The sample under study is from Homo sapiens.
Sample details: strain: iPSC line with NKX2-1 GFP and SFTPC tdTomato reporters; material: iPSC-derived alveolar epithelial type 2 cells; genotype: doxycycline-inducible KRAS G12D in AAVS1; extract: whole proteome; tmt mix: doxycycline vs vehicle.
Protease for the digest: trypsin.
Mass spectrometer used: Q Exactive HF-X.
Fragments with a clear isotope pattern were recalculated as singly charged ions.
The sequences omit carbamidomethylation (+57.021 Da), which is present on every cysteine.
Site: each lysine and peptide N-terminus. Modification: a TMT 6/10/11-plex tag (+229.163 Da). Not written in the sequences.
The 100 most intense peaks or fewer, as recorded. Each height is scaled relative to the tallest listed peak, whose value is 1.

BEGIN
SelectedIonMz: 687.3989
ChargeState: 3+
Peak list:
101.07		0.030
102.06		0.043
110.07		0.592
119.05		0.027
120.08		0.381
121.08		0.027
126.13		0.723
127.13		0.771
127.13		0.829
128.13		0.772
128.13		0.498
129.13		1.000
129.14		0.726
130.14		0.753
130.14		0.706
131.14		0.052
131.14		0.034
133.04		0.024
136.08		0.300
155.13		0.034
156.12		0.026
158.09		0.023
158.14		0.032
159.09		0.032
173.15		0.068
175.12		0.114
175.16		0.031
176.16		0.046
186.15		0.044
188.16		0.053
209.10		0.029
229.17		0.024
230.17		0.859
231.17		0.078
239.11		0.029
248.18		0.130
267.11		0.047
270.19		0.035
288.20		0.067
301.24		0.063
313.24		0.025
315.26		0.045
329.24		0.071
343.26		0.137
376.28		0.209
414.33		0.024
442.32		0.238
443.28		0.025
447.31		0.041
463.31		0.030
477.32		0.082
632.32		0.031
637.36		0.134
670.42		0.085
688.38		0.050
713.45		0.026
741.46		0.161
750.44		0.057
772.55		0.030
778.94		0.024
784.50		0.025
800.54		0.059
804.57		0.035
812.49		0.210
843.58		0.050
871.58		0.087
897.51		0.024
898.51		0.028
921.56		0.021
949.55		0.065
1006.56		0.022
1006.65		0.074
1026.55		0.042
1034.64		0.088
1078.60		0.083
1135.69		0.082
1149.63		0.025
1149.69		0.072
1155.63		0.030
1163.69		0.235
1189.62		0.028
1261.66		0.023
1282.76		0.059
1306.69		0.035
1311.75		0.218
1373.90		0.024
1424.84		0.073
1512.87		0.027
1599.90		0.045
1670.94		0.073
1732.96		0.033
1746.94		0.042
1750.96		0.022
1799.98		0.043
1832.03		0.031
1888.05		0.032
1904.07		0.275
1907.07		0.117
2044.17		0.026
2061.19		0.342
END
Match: VNKAYEFLCTK [near certain, 99%]
Elemental formula: C86[13C]12H157N18[15N]3O24S
Error: +0.2 ppm
Share of listed intensity explained: 69%
Backbone bonds with an ion: 10 of 10
From protein: DnaJ homolog subfamily C member 13 (DNAJC13, O75165)
Position in protein: 1346-1356
Precursor neutral mass: 2059.175 Da
Residues the ladder does not order: none
Ions assigned: imm(E) = 102.06 | imm(F) = 120.08 | imm(F) isotope = 121.08 | reporter ion = 126.13 | reporter ion = 127.13 | reporter ion = 127.13 | reporter ion = 128.13 | reporter ion = 128.13 | reporter ion = 129.13 | reporter ion = 129.14 | reporter ion = 130.14 | reporter ion = 130.14 | reporter ion = 131.14 | reporter ion = 131.14 | imm(C(cam)) = 133.04 | imm(Y) = 136.08 | intact tag = 230.17 | intact tag isotope = 231.17 | a1 = 301.24 | b1 = 329.24 | y1 = 376.28 | b2 = 443.28 | y2 = 477.32 | y3 = 637.36 | y4 = 750.44 | a3 = 772.55 | b3 = 800.54 | a4 = 843.58 | b4 = 871.58 | y5 = 897.51 | a5 = 1006.65 | y6 = 1026.55 | b5 = 1034.64 | a6 = 1135.69 | b6 = 1163.69 | y7 = 1189.62 | y9-H2O = 1599.90